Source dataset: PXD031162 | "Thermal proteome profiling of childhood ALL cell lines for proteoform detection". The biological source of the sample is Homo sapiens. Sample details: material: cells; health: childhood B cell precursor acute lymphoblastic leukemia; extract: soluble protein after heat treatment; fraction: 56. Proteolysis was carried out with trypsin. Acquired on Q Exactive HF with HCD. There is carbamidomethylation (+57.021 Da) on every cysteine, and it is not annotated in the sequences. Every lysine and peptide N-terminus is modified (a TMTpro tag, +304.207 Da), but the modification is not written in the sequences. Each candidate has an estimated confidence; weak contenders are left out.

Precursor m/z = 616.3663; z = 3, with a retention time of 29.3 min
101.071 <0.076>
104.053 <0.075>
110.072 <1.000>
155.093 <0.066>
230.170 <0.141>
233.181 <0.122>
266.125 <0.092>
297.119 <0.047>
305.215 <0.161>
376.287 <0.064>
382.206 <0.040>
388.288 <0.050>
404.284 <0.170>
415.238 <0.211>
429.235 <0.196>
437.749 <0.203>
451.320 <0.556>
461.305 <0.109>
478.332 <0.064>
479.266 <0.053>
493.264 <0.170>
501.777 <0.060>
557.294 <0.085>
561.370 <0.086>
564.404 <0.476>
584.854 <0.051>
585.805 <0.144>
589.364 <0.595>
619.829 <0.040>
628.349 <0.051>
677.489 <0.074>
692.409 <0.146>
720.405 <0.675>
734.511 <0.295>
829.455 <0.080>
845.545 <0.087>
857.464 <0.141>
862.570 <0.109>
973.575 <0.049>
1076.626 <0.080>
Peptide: VGQMHQQGILK (0.99)
Elemental formula: C69[13C]14H141N19[15N]4O21S
Error: +1.4 ppm
Share of listed intensity explained: 80%
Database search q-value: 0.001
Organism: Homo sapiens
Precursor neutral mass: 1846.077 Da
Cleavage: one end was not made by the enzyme
Order not shown by the fragments: none
Fragment ions: 451.320 is y1, 564.404 is y2, 677.489 is y3, 734.511 is y4, 862.570 is y5, 404.284 is b1, 461.305 is b2, 589.364 is b3, 720.405 is b4, 857.464 is b5, 429.235 is b5²⁺, 493.264 is b6²⁺, 557.294 is b7²⁺, 585.805 is b8²⁺, 845.545 is y5-NH3, 376.287 is a1, 561.370 is a3, 692.409 is a4, 266.125 is internal-HQ, 101.071 is immonium Q, 104.053 is immonium M, 110.072 is immonium H, 305.215 is whole tag